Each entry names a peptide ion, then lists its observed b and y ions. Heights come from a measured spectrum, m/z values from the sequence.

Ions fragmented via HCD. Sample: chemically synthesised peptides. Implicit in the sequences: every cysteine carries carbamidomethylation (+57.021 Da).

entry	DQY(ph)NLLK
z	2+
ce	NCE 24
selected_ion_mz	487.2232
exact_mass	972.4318
• 147.113 <35> y1
• 244.093 <33> b2
• 260.197 <19> y2
• 373.281 <6> y3
• 429.710 <11> y6²⁺
• 487.122 <4> b3
• 601.165 <4> b4
• 714.249 <13> b5
• 730.354 <100> y5
• 827.333 <6> b6

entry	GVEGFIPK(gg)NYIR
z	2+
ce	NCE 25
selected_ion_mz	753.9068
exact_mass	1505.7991
• 157.097 <4> b2
• 175.119 <2> y1
• 286.140 <1> b3
• 343.161 <2> b4
• 451.266 <1> y3
• 452.754 <12> y6²⁺
• 490.230 <16> b5
• 509.296 <4> y7²⁺
• 565.309 <2> y4
• 603.314 <16> b6
• 611.341 <4> y9²⁺
• 666.851 <1> b11²⁺
• 675.862 <8> y10²⁺
• 807.447 <2> y5
• 904.500 <100> y6
• 942.504 <1> b8
• 1017.584 <19> y7
• 1164.652 <4> y8
• 1221.674 <6> y9
• 1332.695 <1> b11
• 1350.716 <2> y10

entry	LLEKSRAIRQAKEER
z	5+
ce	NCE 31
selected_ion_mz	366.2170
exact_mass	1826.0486
• 175.119 <10> y1
• 227.175 <1> b2
• 304.162 <16> y2
• 433.204 <9> y3
• 448.588 <17> y11³⁺
• 458.752 <1> y7²⁺
• 491.287 <56> y12³⁺
• 515.294 <2> y8²⁺
• 534.301 <100> y13³⁺
• 550.812 <3> y9²⁺
• 561.299 <3> y4
• 632.336 <2> y5
• 760.395 <3> y6

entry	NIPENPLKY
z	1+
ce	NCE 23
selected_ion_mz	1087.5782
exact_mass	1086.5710
• 310.176 <2> y2
• 325.187 <2> b3
• 520.313 <27> y4
• 568.273 <9> b5
• 634.356 <16> y5
• 665.325 <5> b6
• 778.409 <18> b7
• 860.451 <100> y7
• 906.504 <37> b8
• 973.535 <4> y8

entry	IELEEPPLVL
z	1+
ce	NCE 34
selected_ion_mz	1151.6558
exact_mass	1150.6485
• 231.170 <2> y2
• 243.134 <14> b2
• 356.218 <3> b3
• 441.307 <10> y4
• 485.261 <2> b4
• 538.360 <100> y5
• 808.409 <1> b7
• 921.493 <2> b8
• 1020.561 <1> b9